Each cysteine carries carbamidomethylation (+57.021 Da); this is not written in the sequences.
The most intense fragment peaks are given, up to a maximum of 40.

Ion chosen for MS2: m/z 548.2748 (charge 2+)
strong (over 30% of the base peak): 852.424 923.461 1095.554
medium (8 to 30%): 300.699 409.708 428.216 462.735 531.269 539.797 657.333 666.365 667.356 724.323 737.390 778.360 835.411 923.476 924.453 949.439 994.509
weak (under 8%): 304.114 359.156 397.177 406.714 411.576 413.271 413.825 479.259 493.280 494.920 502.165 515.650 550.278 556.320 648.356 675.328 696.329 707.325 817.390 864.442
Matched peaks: 359.156 b(4) | 648.356 y(5)-H2O | 657.333 b(7) | 666.365 y(5) | 737.390 y(6) | 852.424 y(7) | 923.461 y(8) | 949.439 b(9) | 994.509 y(9)
Candidate sequences:
1) TAADAARYEK [0.99]
PTMs: none
Elemental formula: C46H74N14O17
Neutral mass: 1094.535 Da

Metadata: The sample was sourced from Caulobacter vibrioides NA1000. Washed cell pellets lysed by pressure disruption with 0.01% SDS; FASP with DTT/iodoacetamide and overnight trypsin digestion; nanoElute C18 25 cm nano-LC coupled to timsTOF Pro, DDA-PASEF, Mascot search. The sample: strain: NA1000; material: whole cells. Digestion was done with trypsin. The instrument was timsTOF Pro.